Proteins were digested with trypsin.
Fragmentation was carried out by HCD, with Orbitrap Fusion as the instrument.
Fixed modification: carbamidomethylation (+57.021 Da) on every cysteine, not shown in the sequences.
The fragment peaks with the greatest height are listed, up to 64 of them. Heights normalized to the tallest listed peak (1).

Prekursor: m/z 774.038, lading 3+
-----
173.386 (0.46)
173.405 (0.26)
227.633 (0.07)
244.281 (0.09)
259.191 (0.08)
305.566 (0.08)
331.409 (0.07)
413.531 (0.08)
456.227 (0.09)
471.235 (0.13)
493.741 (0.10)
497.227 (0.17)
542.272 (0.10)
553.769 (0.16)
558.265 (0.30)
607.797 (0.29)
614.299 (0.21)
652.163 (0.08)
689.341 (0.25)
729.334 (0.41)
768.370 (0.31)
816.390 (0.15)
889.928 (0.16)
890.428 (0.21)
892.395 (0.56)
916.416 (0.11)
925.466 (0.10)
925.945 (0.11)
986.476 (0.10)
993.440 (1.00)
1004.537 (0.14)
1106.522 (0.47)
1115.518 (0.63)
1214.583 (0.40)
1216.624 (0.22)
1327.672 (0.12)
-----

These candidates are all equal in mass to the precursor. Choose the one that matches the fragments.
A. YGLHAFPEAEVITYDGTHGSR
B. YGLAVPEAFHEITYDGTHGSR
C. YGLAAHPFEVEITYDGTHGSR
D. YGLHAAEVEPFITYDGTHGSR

It is A, YGLHAFPEAEVITYDGTHGSR. Counting the matched b and y ions gives 20 for A, 11 for B, 13 for C and 14 for D.

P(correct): 0.99
Explained peaks: 456.23 (y4); 471.24 (b4); 493.74 (b9^2); 497.23 (y9^2); 542.27 (b5); 553.77 (y10^2); 558.27 (b10^2); 607.80 (b11^2); 614.30 (y6); 689.34 (b6); 729.33 (y7); 768.37 (parent-NH3^3); 816.39 (y15^2); 889.93 (y16^2); 890.43 (y16^2 M+1); 892.40 (y8); 986.48 (b9); 993.44 (y9); 1106.52 (y10); 1115.52 (b10); 1214.58 (b11); 1327.67 (b12)